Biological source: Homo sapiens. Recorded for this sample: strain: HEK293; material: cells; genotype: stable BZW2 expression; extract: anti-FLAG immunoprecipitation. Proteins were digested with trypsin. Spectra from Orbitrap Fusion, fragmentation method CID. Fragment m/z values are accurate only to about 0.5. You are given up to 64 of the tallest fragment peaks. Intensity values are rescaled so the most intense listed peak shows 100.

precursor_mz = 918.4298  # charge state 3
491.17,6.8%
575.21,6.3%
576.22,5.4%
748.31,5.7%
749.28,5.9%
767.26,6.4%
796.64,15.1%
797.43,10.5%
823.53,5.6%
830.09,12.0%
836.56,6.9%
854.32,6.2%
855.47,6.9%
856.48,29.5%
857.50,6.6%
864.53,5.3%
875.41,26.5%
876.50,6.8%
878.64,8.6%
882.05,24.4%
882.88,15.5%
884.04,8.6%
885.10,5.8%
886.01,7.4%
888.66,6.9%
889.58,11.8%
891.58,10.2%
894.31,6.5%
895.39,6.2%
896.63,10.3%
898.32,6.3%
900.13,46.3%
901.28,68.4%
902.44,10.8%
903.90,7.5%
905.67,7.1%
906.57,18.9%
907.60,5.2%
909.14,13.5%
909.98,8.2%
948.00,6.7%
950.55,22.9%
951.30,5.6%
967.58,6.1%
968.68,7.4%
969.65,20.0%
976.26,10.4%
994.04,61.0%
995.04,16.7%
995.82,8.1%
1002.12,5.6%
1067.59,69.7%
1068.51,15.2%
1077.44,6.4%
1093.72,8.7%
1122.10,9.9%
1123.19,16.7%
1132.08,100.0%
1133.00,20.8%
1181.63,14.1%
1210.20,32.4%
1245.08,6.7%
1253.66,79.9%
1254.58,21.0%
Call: SC[Carbamidomethyl]SGVEFSTSGSSNTDTGK[Label:13C(6)15N(2)]VTGTLETK[Label:13C(6)15N(2)]
Probability: 0.90
Close rivals: none
Monoisotopic mass: 2752.2680 Da
Precursor mass error: -0.2 ppm
Matched intensity: 47%
Protein: Non-selective voltage-gated ion channel VDAC2 (VDAC2, P45880)
Location: 46-72
Explained peaks: {"491.17": "b5", "767.26": "b7", "854.32": "b8", "856.48": "y8 or y17^2", "889.58": "y26^3", "900.13": "y18^2", "950.55": "y19^2", "994.04": "y20^2", "1067.59": "y21^2", "1123.19": "y22-H2O^2", "1132.08": "y22^2", "1181.63": "y23^2", "1210.20": "y24^2", "1253.66": "y25^2"}